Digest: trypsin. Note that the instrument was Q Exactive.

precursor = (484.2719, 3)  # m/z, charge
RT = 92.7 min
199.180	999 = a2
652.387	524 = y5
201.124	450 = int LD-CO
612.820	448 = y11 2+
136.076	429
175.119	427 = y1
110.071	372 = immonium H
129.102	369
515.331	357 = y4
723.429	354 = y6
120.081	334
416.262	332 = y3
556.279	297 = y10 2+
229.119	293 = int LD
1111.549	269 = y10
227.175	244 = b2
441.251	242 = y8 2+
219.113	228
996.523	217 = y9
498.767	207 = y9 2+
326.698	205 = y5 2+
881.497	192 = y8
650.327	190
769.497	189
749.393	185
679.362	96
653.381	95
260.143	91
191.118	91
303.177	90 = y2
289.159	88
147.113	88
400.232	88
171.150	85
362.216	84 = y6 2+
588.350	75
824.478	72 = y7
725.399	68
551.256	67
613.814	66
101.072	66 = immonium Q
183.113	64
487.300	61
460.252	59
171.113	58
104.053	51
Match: ILLDDGTAHVLQR (very strong, 99%)
Modified residues: none
Chemical formula: C63H107N19O20
Precursor neutral mass: 1449.794 Da